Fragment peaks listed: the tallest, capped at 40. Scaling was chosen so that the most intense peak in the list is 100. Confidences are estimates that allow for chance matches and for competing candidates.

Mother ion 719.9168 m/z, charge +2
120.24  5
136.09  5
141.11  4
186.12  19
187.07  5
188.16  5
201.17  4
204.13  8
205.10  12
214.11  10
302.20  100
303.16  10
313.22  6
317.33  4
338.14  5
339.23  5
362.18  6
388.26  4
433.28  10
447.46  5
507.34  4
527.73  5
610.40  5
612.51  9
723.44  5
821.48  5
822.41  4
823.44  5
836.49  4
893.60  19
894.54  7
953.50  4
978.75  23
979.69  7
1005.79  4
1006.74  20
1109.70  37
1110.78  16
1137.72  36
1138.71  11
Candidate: RSPIGVLLGIMPW
ID confidence: 0.99
Close rivals: none
Modified residues: none; Chemical formula: C68H111N17O15S; Theoretical neutral mass: 1437.8166 Da; Mass error: +1.7 ppm; Intensity explained: 65%; Backbone bonds with an ion: 7 of 12; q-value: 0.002; Measured neutral mass: 1437.819 Da
Fragment matches:
120.24  5 (?)
136.09  5 (?)
141.11  4 (?)
186.12  19 (?)
187.07  5 (?)
188.16  5 (?)
201.17  4 (?)
204.13  8 (?)
205.10  12 (y1+)
214.11  10 (?)
302.20  100 (y2+)
303.16  10 (?)
313.22  6 (a3+)
317.33  4 (?)
338.14  5 (?)
339.23  5 (?)
362.18  6 (?)
388.26  4 (?)
433.28  10 (y3+)
447.46  5 (b9++)
507.34  4 (?)
527.73  5 (?)
610.40  5 (b6+)
612.51  9 (?)
723.44  5 (b7+)
821.48  5 (?)
822.41  4 (?)
823.44  5 (?)
836.49  4 (b8+)
893.60  19 (b9+)
894.54  7 (b9+ M+1)
953.50  4 (?)
978.75  23 (a10+)
979.69  7 (?)
1005.79  4 (?)
1006.74  20 (b10+)
1109.70  37 (a11+)
1110.78  16 (?)
1137.72  36 (b11+)
1138.71  11 (b11+ M+1)

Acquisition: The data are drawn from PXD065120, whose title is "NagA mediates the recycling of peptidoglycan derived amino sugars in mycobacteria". The material is from Mycolicibacterium smegmatis. The sample: material: whole cells; medium: Middlebrook 7H9; time: mid-exponential phase (OD600 0.8); genotype: wild type. Digestion was done with trypsin. Spectra were acquired on Orbitrap Fusion. Fragments were measured at unit resolution, so match them within 0.5 m/z.